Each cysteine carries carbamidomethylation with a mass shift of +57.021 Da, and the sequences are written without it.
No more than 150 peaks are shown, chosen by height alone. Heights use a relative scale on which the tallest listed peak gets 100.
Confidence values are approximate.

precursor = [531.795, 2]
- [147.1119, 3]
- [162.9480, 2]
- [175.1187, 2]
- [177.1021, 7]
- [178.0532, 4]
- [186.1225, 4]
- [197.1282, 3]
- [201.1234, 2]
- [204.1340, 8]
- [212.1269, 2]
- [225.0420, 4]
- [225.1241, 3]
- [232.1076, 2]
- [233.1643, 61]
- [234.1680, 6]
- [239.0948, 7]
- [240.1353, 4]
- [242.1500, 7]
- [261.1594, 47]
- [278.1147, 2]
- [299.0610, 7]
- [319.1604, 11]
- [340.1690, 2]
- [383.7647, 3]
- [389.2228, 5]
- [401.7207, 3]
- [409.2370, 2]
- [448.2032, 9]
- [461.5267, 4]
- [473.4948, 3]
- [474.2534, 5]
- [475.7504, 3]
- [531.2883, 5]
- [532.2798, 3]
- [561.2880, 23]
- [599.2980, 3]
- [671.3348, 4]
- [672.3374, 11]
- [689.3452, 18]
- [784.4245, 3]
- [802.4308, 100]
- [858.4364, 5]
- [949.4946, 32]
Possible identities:
- IFLQLEN[+0.9840]GK [99%]
PTMs: deamidation on N7; Molecular formula: C49H79N11O15; Cleavages seen: 8 of 8; Order taken from the database: none
Marked peaks: 147.1119 (y1); 204.1340 (y2); 319.1604 (y3); 448.2032 (y4); 561.2880 (y5); 689.3452 (y6); 802.4308 (y7); 401.7207 (y7++); 949.4946 (y8); 261.1594 (b2); 186.1225 (y2-H2O); 671.3348 (y6-H2O); 784.4245 (y7-H2O); 233.1643 (a2); 242.1500 (internal-LQ); 234.1680 (a2 13C)

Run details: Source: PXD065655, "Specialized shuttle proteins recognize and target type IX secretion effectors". The sample analysed here came from Flavobacterium johnsoniae. Sample conditions: strain: CJ1827 (streptomycin-resistant derivative of ATCC 17061); material: cell lysate; medium: Casitone Yeast Extract (CYE); extract: anti-GFP co-immunoprecipitation after DSSO cross-linking. The proteins underwent trypsin digestion. Instrument for these spectra: Q Exactive Plus. Multiply charged fragments may be listed at their singly charged m/z, since the data were charge-deconvoluted.